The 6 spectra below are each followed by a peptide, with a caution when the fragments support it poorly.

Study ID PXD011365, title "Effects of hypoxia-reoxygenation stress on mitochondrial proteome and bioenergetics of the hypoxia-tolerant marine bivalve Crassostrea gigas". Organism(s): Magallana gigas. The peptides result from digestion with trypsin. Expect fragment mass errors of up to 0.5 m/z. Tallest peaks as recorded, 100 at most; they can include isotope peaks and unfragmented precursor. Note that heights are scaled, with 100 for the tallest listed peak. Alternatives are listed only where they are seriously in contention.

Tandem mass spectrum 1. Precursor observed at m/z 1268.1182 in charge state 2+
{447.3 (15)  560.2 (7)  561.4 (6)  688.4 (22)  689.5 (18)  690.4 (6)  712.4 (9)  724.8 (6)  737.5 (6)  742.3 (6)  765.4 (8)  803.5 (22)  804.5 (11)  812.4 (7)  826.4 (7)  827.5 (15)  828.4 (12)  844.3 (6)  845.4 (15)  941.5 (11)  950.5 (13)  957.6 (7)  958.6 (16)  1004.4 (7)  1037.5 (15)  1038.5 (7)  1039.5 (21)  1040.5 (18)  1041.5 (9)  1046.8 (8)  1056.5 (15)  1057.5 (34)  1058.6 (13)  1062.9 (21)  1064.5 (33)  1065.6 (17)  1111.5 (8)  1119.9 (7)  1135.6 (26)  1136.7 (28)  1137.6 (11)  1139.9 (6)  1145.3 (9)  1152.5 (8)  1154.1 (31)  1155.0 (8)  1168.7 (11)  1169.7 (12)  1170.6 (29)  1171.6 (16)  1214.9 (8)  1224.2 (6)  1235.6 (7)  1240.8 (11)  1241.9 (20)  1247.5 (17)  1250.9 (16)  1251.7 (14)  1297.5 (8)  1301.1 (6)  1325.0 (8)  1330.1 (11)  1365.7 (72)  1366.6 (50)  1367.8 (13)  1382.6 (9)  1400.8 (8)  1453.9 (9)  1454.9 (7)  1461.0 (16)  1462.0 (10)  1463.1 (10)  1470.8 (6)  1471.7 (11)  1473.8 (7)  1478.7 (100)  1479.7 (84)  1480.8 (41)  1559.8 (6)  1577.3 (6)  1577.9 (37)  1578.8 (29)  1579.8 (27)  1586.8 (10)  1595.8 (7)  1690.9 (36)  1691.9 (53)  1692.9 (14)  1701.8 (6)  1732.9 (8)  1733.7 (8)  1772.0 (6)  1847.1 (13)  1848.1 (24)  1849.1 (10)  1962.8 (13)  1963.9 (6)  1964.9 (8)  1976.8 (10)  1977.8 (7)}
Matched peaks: nothing assigned
Leading candidate: unassigned

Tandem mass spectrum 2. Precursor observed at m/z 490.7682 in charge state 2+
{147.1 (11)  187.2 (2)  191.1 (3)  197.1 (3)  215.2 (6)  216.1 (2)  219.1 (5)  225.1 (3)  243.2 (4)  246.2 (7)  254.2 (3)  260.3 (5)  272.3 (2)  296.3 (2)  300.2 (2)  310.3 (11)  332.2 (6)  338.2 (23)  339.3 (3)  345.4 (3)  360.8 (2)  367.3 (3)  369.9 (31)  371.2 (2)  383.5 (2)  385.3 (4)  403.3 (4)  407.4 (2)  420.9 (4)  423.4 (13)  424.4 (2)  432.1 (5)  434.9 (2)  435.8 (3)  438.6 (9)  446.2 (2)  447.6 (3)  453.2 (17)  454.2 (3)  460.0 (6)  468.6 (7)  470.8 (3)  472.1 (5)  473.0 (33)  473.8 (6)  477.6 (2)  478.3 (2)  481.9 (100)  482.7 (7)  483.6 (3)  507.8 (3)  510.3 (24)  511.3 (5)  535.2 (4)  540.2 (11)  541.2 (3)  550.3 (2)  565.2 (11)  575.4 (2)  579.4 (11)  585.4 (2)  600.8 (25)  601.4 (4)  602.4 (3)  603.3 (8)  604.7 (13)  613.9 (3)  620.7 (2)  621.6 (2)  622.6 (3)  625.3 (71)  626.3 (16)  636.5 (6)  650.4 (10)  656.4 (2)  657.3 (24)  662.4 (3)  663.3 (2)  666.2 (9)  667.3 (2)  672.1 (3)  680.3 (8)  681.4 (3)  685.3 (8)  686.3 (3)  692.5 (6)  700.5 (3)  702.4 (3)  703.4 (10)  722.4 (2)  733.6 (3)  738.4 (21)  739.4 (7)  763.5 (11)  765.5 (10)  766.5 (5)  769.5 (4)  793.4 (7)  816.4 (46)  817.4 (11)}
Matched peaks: 147.1 [y1+] | 423.4 [y3+] | 510.3 [y4+] | 625.3 [y5+] | 738.4 [y6+] | 369.9 [y6++] | 225.1 [b2-H2O+] | 338.2 [b3-H2O+] | 453.2 [b4-H2O+] | 540.2 [b5-H2O+] | 703.4 [b6-H2O+] | 816.4 [b7-H2O+] | 215.2 [a2+] | 481.9 [parent-H2O++] | 424.4 [y3+ M+1] | 454.2 [b4-H2O+ M+1] | 511.3 [y4+ M+1] | 541.2 [b5-H2O+ M+1] | 626.3 [y5+ M+1] | 739.4 [y6+ M+1] | 817.4 [b7-H2O+ M+1]
Leading candidate: ELIDSYLK
Probability correct: 95%

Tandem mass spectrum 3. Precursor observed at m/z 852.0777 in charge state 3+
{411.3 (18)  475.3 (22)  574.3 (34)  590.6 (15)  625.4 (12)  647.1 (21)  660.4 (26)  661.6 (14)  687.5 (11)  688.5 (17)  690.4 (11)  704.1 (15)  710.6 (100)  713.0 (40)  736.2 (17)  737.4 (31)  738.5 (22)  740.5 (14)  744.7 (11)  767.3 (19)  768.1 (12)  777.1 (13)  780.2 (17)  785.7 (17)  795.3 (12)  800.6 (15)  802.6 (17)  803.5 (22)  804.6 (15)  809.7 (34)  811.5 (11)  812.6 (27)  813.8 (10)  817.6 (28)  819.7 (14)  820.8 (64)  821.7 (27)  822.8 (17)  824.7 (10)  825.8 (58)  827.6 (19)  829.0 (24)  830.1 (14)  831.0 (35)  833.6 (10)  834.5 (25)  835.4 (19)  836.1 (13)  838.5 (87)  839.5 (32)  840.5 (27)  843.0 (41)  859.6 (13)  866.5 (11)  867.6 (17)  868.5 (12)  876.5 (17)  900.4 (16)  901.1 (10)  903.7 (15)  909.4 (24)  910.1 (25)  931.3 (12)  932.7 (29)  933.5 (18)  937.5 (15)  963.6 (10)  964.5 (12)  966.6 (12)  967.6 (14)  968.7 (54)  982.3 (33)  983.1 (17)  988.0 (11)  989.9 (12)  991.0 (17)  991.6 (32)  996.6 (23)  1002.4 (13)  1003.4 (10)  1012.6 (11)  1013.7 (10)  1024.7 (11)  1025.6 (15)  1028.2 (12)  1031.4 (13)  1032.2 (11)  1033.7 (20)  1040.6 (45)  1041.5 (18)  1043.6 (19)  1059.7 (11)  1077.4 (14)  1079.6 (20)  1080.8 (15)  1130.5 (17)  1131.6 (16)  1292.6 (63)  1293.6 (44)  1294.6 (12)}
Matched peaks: nothing assigned
Leading candidate: unidentified

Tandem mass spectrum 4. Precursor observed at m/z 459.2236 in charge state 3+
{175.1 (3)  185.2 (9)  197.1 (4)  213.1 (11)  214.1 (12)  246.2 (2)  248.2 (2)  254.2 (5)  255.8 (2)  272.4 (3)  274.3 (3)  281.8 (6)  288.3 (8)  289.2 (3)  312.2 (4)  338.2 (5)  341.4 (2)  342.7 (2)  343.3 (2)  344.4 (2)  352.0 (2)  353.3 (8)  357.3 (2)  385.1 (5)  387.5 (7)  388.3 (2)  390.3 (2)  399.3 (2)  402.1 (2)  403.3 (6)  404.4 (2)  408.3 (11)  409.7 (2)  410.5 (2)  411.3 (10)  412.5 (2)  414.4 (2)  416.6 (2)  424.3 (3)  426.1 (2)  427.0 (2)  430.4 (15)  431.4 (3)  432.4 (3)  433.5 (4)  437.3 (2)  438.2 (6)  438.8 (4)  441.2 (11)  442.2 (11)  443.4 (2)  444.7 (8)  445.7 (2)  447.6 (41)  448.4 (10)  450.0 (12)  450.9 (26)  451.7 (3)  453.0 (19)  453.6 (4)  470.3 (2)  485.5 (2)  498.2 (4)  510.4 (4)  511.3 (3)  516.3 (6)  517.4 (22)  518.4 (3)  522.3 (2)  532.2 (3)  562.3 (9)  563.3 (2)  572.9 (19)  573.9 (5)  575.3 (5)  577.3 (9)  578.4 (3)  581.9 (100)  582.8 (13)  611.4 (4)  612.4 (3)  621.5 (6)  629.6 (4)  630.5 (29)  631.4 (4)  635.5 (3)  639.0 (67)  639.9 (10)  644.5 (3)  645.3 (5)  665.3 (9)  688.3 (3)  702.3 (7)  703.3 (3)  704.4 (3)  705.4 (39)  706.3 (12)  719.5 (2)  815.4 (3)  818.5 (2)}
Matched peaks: 175.1 [y1+] | 312.2 [y2+] | 411.3 [y3+] | 510.4 [y4+] | 611.4 [y5+] | 517.4 [y9++] | 581.9 [y10++] | 639.0 [y11++] | 214.1 [b2+] | 450.9 [y8-H2O++] | 572.9 [y10-H2O++] | 441.2 [b4-NH3+] | 412.5 [y3+ M+1]
Leading candidate: VNEDGSYTVVHR
Probability correct: 95%

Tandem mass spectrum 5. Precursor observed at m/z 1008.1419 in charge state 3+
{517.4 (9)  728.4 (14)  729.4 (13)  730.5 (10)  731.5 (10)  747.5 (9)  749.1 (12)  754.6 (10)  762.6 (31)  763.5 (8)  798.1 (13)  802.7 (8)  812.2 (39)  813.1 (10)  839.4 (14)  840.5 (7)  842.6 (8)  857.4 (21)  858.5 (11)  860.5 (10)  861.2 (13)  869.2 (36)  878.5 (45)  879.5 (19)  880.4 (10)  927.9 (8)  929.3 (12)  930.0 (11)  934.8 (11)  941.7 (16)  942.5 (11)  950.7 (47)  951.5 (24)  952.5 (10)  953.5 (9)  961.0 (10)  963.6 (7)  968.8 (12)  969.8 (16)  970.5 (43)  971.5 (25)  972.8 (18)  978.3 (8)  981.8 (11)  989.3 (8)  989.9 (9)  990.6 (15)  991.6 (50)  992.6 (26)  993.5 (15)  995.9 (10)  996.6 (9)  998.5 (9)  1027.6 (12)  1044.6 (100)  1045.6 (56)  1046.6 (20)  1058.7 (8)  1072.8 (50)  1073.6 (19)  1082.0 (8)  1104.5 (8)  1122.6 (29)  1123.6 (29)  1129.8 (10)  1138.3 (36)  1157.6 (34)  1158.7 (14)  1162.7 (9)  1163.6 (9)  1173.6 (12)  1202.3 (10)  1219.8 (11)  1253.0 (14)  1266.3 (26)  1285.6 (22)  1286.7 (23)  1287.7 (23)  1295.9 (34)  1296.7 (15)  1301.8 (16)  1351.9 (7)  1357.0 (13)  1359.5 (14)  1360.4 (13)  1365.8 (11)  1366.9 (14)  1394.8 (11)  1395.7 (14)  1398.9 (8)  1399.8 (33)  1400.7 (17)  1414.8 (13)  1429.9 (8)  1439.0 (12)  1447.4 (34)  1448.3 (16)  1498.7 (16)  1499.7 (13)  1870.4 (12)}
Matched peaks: nothing assigned
Leading candidate: not identified

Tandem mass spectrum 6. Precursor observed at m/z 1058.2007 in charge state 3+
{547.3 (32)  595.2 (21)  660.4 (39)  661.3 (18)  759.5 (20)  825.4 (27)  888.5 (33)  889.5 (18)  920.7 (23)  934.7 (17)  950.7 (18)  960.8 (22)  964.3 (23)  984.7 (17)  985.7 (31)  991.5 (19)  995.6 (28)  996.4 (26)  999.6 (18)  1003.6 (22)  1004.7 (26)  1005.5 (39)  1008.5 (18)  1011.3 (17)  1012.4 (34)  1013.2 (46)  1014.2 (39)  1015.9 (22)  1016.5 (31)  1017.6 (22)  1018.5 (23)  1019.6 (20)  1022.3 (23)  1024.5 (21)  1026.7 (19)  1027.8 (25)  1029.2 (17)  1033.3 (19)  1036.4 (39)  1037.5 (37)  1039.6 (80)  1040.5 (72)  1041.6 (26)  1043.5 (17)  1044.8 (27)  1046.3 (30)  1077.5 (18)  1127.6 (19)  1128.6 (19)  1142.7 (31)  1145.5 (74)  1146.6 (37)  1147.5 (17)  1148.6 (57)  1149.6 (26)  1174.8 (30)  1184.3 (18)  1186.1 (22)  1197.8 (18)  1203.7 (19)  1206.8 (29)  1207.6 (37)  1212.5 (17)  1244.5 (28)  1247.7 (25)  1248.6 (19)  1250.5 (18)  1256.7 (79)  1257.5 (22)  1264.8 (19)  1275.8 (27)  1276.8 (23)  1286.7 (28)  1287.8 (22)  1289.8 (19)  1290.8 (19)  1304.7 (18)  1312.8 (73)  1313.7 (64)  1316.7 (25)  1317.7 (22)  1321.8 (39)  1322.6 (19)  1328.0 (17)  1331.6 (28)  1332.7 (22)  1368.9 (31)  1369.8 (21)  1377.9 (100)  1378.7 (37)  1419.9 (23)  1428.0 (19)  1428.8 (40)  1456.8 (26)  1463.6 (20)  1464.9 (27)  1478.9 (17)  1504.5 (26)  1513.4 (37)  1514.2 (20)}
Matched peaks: nothing assigned
Leading candidate: unassigned